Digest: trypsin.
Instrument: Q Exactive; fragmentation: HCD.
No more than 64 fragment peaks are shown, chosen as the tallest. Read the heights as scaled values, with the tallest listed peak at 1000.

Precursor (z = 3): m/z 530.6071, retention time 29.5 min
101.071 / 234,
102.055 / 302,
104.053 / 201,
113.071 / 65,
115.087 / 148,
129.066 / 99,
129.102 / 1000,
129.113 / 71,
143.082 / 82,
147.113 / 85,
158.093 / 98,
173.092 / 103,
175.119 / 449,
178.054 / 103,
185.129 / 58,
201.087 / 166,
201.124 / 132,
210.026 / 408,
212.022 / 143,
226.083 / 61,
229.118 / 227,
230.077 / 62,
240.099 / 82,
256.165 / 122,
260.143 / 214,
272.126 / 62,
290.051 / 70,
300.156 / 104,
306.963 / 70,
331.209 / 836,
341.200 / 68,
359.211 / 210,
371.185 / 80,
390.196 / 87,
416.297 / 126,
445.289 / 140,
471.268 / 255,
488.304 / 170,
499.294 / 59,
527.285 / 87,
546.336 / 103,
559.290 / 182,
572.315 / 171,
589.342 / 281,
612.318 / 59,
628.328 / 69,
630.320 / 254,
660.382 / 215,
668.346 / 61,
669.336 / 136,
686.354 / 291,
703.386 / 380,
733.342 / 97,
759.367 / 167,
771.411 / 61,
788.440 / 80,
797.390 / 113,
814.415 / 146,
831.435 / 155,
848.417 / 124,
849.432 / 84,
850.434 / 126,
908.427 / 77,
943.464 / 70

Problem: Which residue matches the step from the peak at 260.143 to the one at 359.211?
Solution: The match is valine (V): gap 99.068, residue mass 99.068.

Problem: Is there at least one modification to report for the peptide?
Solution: Yes, namely citrullination on R11.

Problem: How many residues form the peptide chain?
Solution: Residue count: 14.

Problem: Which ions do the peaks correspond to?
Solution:
ion	m/z
y1	175.119
y3	331.209
y5	589.342
y6	703.386
y7	831.435
b2	260.143
b3	359.211
b5	559.290
b7	759.367
y1-NH3	158.093
y4-NH3	471.268
y5-NH3	572.315
y6-NH3	686.354
y7-NH3	814.415
y8-NH3	943.464
b3-H2O	341.200
b6-H2O	612.318
b7-H2O++	371.185
internal AA-CO	115.087
internal AA	143.082
internal EA-CO	173.092
internal EA	201.087
internal VE-CO	201.124
internal VE	229.118
internal EAA	272.126
internal VEA	300.156
Imm-Q	101.071
Imm-E	102.055
Imm-M	104.053
Imm-R	129.113

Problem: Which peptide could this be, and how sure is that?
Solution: MKVEAAEQNTR[Deamidated]GVR
Reliability: fairly confident

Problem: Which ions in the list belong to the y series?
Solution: y1, y3, y5, y6 and y7.

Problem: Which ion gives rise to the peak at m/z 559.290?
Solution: m/z 559.290 is identified as b5, representing the first 5 residues (MKVEA), charge 1+.

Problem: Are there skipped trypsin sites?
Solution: Yes: after K2 (1 in all).